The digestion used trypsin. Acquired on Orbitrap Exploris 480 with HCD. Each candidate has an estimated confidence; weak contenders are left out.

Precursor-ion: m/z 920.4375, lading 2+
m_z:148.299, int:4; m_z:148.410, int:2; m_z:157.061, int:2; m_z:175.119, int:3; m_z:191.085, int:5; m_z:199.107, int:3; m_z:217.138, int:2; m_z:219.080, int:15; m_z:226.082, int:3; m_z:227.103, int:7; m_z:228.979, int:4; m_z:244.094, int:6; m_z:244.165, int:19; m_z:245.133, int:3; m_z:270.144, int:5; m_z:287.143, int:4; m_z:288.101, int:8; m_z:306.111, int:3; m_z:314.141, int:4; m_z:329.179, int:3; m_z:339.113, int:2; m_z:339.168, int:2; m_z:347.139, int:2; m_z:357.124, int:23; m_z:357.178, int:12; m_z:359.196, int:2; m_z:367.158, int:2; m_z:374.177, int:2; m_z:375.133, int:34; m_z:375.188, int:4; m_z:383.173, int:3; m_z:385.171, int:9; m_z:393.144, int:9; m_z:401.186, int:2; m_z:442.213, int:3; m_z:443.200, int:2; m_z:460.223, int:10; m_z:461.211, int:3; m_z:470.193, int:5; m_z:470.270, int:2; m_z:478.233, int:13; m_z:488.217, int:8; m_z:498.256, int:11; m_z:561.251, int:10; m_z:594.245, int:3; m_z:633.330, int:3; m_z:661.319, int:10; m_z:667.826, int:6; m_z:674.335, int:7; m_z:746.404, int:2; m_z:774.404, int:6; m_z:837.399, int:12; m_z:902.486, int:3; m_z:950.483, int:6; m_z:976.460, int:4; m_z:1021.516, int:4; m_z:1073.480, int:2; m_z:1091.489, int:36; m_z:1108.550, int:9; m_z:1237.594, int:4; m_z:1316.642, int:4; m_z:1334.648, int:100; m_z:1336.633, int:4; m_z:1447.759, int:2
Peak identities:
244.165  y2
359.196  y3
561.251  y5
674.335  y6
837.399  y7
950.483  y8
1021.516  y9
1108.550  y10
1237.594  y11
1334.648  y12
667.826  y12^2
219.080  b2
306.111  b3
393.144  b4
1316.642  y12-18
288.101  b3-18
375.133  b4-18
488.217  b5-18
191.085  a2
199.107  internal-PE-28
227.103  internal-PE
375.188  internal-SSSI
385.171  internal-PESA
498.256  internal-PESAI
661.319  internal-PESAIY
Putative peptide: MSSSIPESAIYLSDDPK
Confidence: 99%
Alternatives: nothing close
Chemical formula: C79H126N18O30S; Error: -0.2 ppm; Bond coverage: 13 of 16; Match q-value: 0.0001; Measured neutral mass: 1838.860 Da